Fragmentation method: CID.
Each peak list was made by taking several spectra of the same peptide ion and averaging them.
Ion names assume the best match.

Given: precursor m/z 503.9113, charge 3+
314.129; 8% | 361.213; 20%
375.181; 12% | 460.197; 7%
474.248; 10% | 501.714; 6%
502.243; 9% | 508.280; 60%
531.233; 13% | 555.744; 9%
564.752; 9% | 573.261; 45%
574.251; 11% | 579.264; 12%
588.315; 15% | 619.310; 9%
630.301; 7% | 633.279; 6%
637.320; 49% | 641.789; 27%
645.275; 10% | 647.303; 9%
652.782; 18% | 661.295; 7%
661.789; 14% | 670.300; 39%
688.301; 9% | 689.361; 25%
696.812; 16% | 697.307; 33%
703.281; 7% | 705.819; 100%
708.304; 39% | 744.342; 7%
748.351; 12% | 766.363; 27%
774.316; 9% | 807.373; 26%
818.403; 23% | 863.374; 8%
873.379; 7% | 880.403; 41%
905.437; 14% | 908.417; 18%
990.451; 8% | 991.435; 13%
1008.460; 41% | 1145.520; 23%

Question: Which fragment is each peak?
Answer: [(361.213, "y3 +SVR"), (508.280, "y4 +F"), (637.320, "y5 +E"), (766.363, "y6 +E"), (880.403, "y7 +N"), (1008.460, "y8 +Q"), (1145.520, "y9 +H"), (573.261, "y9^2+"), (641.789, "y10^2+ +H"), (670.300, "y11^2+ +G"), (705.819, "y12^2+ +A"), (502.243, "b5"), (630.301, "b6 +Q"), (744.342, "b7 +N"), (873.379, "b8 +E"), (501.714, "b9^2+ +E"), (619.310, "y5-18"), (748.351, "y6-18"), (863.374, "y7-17"), (990.451, "y8-18"), (991.435, "y8-17"), (564.752, "y9-17^2+"), (633.279, "y10-17^2+"), (661.295, "y11-18^2+"), (661.789, "y11-17^2+"), (696.812, "y12-18^2+"), (697.307, "y12-17^2+"), (474.248, "a5"), (460.197, "internal GHHQ")]

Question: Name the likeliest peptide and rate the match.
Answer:
1. VAGHHQNEEFSVR | 99%

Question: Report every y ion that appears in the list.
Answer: y3, y4, y5, y6, y7, y8, y9, y10, y11 and y12.

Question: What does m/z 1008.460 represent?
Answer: The peak at m/z 1008.460 comes from y8, that is, the last 8 residues (QNEEFSVR), charge 1+.

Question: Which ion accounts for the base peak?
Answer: m/z 705.819 represents y12^2+, namely the last 12 residues (AGHHQNEEFSVR), charge 2+.

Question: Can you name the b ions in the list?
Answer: b5, b6, b7, b8 and b9.